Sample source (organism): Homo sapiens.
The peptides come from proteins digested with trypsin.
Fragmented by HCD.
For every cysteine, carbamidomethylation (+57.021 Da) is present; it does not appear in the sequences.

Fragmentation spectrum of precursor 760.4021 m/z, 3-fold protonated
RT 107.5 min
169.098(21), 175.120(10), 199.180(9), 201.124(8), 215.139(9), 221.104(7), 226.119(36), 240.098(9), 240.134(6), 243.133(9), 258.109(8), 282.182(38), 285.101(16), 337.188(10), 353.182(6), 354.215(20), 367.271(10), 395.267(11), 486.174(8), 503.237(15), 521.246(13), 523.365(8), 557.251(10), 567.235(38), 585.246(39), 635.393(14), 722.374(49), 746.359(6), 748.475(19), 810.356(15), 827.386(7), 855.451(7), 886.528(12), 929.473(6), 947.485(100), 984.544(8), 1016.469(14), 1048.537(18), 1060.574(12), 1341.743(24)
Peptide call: HM[Oxidation]NSVPQKPALIPQPTFTEK
Assignment confidence: 90%
Calculated mass: 2278.1780 Da; Matched intensity: 69%; Bond coverage: 8 of 19; Residues the ladder does not order: H1-M2, N3-S4, P6-Q7, P9-L11, P13-Q14, P15-K20
Interpreted peaks: 169.10 [internal PA], 221.10 [b2-CH4SO], 226.12 [internal PQ], 282.18 [internal PAL], 285.10 [b2], 354.22 [internal PQK], 395.27 [internal PALI], 486.17 [b4], 521.25 [b5-CH4SO], 557.25 [a5], 567.24 [b5-H2O], 585.25 [b5], 722.37 [y6], 746.36 [b7-CH4SO], 810.36 [b7], 929.47 [y8-H2O], 947.49 [y8], 1060.57 [y9], 1341.74 [y12]